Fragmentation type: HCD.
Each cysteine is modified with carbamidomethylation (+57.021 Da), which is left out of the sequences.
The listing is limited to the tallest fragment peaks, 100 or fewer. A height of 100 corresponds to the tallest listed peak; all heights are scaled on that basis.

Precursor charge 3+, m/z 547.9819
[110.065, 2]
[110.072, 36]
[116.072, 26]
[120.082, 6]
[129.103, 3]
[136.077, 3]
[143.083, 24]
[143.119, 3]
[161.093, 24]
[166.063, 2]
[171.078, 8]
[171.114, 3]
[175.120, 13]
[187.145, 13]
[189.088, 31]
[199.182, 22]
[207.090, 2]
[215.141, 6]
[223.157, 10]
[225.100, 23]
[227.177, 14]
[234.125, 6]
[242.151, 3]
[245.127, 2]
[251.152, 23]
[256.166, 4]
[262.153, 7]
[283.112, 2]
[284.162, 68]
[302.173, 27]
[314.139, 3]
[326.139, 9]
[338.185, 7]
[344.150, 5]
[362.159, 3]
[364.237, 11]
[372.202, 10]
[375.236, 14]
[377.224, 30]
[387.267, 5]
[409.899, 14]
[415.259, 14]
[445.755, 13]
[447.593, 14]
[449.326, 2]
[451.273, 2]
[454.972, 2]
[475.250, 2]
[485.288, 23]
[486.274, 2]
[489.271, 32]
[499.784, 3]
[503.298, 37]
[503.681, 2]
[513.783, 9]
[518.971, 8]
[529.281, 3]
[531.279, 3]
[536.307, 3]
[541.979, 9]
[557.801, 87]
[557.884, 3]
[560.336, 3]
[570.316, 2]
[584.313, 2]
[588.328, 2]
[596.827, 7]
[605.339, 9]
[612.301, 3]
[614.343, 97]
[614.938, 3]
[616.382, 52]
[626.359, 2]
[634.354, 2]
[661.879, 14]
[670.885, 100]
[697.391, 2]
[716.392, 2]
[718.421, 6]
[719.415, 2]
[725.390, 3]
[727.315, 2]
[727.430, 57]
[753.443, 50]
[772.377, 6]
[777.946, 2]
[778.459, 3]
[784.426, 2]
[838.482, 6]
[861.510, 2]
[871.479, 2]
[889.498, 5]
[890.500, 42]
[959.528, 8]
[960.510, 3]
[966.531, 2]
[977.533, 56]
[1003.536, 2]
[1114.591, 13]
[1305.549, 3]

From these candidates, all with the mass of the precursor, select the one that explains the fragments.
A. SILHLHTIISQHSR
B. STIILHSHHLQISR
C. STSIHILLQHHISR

Answer: B, STIILHSHHLQISR. Matching b and y ions: 4 for A, 23 for B and 9 for C.

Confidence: secure, 99%
Fragment ions: imm(H) = 110.072, a2 = 161.093, b2-H2O = 171.078, y1 = 175.120, int TI-CO = 187.145, b2 = 189.088, int II-CO = 199.182, int HS-H2O = 207.090, int TI = 215.141, int LH-CO = 223.157, int HS = 225.100, int II = 227.177, int LQ = 242.151, y2-NH3 = 245.127, int LH = 251.152, y2 = 262.153, b3-H2O = 284.162, b3 = 302.173, int LHS = 338.185, int HSH-H2O = 344.150, int HSH = 362.159, int ILH = 364.237, y3 = 375.236, y6(2+) = 377.224, b4 = 415.259, y7(2+) = 445.755, y11(3+) = 447.593, y4-H2O = 485.288, y4-NH3 = 486.274, y8(2+) = 489.271, y4 = 503.298, b9(2+) = 513.783, y13(3+) = 518.971, prec-H2O(3+) = 541.979, y9(2+) = 557.801, y10-H2O(2+) = 605.339, y10(2+) = 614.343, y5 = 616.382, b11(2+) = 634.354, y11-H2O(2+) = 661.879, y11(2+) = 670.885, y12-H2O(2+) = 718.421, y12(2+) = 727.430, y6 = 753.443, y13(2+) = 777.946, b8-H2O = 871.479, b8 = 889.498, y7 = 890.500, y8-H2O = 959.528, y8-NH3 = 960.510, y8 = 977.533, y9 = 1114.591